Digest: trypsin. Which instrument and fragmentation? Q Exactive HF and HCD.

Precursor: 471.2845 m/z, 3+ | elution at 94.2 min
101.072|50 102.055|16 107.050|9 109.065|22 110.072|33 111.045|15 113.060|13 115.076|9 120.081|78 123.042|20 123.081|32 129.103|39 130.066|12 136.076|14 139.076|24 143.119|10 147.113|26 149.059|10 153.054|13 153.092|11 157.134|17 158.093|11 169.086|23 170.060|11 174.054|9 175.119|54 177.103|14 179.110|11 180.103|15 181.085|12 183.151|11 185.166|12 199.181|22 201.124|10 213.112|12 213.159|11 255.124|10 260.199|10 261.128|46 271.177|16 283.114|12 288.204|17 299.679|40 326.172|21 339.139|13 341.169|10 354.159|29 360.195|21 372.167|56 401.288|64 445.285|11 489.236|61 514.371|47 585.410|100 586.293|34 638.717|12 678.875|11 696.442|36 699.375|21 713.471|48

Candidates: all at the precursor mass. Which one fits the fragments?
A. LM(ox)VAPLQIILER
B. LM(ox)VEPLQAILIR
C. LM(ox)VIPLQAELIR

Option B: LM(ox)VEPLQAILIR. Matched b and y ions: 3 for A, 11 for B and 5 for C.

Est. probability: 0.99
Interpreted peaks: y5 = 585.41 | y3 = 401.29 | b4 = 489.24 | y1 = 175.12 | imm(Q) = 101.07 | y6 = 713.47 | y4 = 514.37 | b2 = 261.13 | y6-NH3 = 696.44 | b5 = 586.29 | VEP internal = 326.17 | b6 = 699.38 | b3 = 360.20 | y2 = 288.20 | imm(E) = 102.06 | y2-NH3 = 271.18 | y1-NH3 = 158.09